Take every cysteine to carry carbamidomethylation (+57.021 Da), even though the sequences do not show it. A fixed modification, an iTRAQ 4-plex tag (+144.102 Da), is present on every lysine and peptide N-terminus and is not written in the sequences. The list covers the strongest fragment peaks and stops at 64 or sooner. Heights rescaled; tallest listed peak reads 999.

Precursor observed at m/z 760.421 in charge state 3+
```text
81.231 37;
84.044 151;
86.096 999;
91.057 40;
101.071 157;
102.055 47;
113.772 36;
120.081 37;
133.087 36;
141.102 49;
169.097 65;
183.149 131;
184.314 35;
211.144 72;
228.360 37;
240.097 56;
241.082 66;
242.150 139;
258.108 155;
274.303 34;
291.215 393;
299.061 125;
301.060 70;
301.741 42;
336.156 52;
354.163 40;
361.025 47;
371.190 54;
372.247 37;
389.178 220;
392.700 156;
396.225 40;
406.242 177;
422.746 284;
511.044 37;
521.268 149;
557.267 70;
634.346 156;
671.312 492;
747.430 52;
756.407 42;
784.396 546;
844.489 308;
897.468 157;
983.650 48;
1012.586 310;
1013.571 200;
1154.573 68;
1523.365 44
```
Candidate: EDPANILQELPAPLLDDK
Match probability: 99%
Formula: C96[13C]6H167N23[15N]2O33; Measured neutral mass: 2278.241 Da; Residues whose order the peaks leave open: E1-D2, P3-A4, Q8-E9, P11-A12
Ions assigned:
Imm-E-H2O	84.04
Imm-L/I	86.10
Imm-Q	101.07
Imm-E	102.06
int. PA-CO	141.10
int. PA	169.10
int. LP-CO	183.15
int. LP	211.14
int. QE-H2O	240.10
int. LQ	242.15
int. QE	258.11
y1	291.22
int. LQE	371.19
b2	389.18
int. PANI	396.23
y2	406.24
y6²⁺	422.75
y3	521.27
b4	557.27
y4	634.35
b5	671.31
y5	747.43
b6	784.40
y6	844.49
b7	897.47
y8	1012.59
b9	1154.57

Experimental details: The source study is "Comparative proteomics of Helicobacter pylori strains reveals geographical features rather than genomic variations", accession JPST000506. Sample details: organism: Helicobacter pylori. The proteins underwent trypsin digestion.